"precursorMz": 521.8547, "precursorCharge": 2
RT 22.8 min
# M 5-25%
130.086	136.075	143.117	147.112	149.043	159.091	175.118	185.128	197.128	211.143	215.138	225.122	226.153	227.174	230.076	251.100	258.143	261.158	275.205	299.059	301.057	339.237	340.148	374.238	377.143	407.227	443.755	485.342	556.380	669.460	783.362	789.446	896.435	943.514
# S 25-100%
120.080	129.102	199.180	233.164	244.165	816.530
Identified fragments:
120.080,Imm-F
129.102,y1-H2O+
130.086,y1-NH3+
147.112,y1+
185.128,int(IA)
199.180,a2+
211.143,int(PL)
227.174,b2+
233.164,int(LF-CO)
261.158,int(LF)
275.205,y2+
339.237,int(PLK)
374.238,b3+
485.342,y4+
556.380,y5+
669.460,y6+
816.530,y7+
Ranking:
  LLFIAPLKK - near certain
PTMs: none
Molecular formula: C53H91N11O10
Calculated mass: 1041.6950 Da
Precursor error: -0.2 ppm
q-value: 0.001
Measured neutral mass: 1041.695 Da
Residues the ladder does not order: P6-L7

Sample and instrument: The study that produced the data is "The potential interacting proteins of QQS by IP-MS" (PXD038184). Species sampled: Arabidopsis thaliana. The sample: material: anthers; time: flower stage 12-15; extract: immunoprecipitate. Digest: trypsin. Peptides were fragmented with HCD and the spectra were recorded on LTQ.